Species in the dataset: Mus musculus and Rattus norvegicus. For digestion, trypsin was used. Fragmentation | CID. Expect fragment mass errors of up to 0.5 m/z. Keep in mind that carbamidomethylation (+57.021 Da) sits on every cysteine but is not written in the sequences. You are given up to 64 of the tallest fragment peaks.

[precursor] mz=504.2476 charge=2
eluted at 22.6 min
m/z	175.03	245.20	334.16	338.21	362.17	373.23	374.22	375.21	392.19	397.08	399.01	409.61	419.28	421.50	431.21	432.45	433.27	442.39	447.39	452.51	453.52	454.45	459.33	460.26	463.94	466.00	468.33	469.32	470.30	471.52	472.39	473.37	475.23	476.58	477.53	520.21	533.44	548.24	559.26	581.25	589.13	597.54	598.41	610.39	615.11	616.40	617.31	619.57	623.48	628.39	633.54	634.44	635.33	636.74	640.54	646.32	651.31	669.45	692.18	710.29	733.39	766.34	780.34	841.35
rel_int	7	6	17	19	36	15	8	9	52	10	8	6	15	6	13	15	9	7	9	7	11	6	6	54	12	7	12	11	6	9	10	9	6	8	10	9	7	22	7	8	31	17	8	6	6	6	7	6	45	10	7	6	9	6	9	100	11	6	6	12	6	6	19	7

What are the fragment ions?
175.03 -> y1+, 334.16 -> a3+, 362.17 -> b3+, 373.23 -> y3+, 392.19 -> y7++, 419.28 -> b4+, 460.26 -> y4+, 520.21 -> a5+, 548.24 -> b5+, 589.13 -> y5+, 617.31 -> b6-H2O+, 635.33 -> b6+, 646.32 -> y6+, 766.34 -> y7-NH3+

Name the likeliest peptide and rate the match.
(-17.03)-QLHGESPTR (confidence 0.99)

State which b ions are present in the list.
b3, b4, b5 and b6.